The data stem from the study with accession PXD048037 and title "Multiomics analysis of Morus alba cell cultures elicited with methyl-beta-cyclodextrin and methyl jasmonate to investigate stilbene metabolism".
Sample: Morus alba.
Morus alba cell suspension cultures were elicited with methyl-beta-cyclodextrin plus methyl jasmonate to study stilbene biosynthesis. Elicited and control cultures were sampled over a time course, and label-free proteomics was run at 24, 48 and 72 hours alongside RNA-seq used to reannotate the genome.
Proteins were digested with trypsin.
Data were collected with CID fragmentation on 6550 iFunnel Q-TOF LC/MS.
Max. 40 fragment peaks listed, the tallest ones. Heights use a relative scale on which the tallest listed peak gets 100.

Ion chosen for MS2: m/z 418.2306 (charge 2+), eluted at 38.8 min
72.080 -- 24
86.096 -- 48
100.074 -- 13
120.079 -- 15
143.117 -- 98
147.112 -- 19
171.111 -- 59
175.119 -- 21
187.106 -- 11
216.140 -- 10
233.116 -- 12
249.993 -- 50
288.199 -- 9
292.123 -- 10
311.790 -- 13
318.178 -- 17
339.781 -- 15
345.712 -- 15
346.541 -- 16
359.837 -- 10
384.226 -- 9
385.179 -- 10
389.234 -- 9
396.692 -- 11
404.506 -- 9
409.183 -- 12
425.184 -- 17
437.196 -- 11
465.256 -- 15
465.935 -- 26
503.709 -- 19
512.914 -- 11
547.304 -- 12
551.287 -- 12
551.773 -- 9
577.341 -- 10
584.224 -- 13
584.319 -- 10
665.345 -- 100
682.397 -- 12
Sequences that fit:
1) AVFEELK (0.75)
Neutral mass: 834.447 Da
Fragment matches: {"665.345": "y5", "143.117": "a2", "171.111": "b2", "86.096": "immonium L/I", "72.080": "immonium V", "147.112": "y1", "318.178": "b3", "120.079": "immonium F", "389.234": "y3"}